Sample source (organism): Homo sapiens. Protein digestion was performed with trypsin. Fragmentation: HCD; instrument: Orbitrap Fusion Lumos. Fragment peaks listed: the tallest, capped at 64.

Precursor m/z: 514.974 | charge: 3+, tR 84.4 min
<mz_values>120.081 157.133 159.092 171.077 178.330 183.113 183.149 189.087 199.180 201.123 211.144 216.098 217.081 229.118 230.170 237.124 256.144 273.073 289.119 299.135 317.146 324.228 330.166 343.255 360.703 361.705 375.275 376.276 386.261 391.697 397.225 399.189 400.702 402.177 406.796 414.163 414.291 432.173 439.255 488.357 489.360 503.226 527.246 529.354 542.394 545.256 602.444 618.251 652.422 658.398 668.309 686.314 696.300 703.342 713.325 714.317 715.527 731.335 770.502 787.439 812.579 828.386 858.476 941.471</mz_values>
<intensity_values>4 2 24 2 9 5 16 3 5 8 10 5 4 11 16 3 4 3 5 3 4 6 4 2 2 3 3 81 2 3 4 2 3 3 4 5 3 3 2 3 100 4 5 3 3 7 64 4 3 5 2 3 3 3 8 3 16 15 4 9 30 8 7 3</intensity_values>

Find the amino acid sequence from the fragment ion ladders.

Since the precursor at m/z 514.974 has charge 3+, its neutral mass is 1541.900 Da.

Reading the y ions from the C-terminus, with water plus a proton (19.018) as the start:
y1 376.276: +357.258 = K(+229.16)
y2 489.360: +113.084 = L/I
y3 602.444: +113.084 = L/I
y4 715.527: +113.083 = L/I
y5 812.579: +97.052 = P
Difference between MH+ and the last y ion: 730.33 = a gap (residues unknown)

Here is the b series, read from the N-terminus and starting from a proton (1.007):
b2 229.118: +228.111 = maybe D + L/I, or E + V, or M + P; order not shown
b3 330.166: +101.048 = T
b5 545.256: +215.090 = maybe N + T, or Q + S; order not shown
b6 731.335: +186.079 = W
b7 828.386: +97.051 = P
b8 941.471: +113.085 = L/I
Going from the last b ion to the whole peptide (MH+ minus water): 583.43 = a gap (residues unknown)

These steps get as far as [gap 228.111]T[gap 215.090]WPLLLK[TMT6plex], leaving the gaps open. Each L may be isoleucine.

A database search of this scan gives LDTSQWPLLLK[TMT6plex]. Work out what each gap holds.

Gap 228.111 -> LD (228.111)
Gap 215.090 -> SQ (215.091)
Total: 1541.902 Da calculated, 1541.900 Da from the precursor.

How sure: 0.99
Fragment matches:
W immonium: 159.092
int(TS-H2O): 171.077
int(PL-CO): 183.149
int(TS): 189.087
a2: 201.123
int(PL): 211.144
int(SQ): 216.098
int(DT): 217.081
b2: 229.118
intact tag: 230.170
int(TSQ-H2O): 299.135
int(TSQ): 317.146
int(PLL): 324.228
b3: 330.166
y1: 376.276
int(WPL): 397.225
b4-H2O: 399.189
int(SQW): 402.177
y5 2+: 406.796
int(DTSQ): 432.173
y2: 489.360
int(TSQW): 503.226
b5-H2O: 527.246
b5: 545.256
y3: 602.444
a6: 703.342
b6-H2O: 713.325
y4: 715.527
b6: 731.335
y5: 812.579
b7: 828.386
b8: 941.471